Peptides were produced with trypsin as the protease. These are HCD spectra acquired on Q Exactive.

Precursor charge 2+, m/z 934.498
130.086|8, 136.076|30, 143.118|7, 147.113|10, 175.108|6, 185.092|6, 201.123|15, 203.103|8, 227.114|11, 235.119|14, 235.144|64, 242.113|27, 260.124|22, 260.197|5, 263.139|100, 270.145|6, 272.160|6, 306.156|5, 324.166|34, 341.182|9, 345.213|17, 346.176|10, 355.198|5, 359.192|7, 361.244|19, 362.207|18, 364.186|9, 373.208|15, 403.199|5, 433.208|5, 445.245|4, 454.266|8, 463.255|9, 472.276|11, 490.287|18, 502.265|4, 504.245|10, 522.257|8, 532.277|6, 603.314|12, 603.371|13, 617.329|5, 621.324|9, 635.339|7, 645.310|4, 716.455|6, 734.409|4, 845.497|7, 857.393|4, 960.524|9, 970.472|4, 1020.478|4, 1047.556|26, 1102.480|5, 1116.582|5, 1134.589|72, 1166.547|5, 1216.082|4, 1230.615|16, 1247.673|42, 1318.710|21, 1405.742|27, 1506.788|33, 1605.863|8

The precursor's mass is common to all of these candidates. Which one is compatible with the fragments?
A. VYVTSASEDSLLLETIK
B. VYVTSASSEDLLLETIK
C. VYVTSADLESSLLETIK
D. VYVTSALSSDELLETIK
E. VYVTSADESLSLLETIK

Selected: D, VYVTSALSSDELLETIK. The b and y ion matches total 15 for A, 15 for B, 15 for C, 20 for D and 15 for E.

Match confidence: 99%
Explained peaks: y1 (147.113), y2 (260.197), y3 (361.244), y4 (490.287), y5 (603.371), y6 (716.455), y7 (845.497), y8 (960.524), y9 (1047.556), y10 (1134.589), y11 (1247.673), y12 (1318.710), y13 (1405.742), y14 (1506.788), y15 (1605.863), b2 (263.139), b3 (362.207), b4 (463.255), b6 (621.324), b7 (734.409), y1-NH3 (130.086), y4-H2O (472.276), y10-H2O (1116.582), b4-H2O (445.245), b5-H2O (532.277), b6-H2O (603.314), a2 (235.144), internal VT (201.123), internal TSA-H2O (242.113), internal TSA (260.124), internal SAL (272.160), internal YVT-H2O (346.176), internal VTSA (359.192), internal YVT (364.186), internal TSAL (373.208), immonium Y (136.076)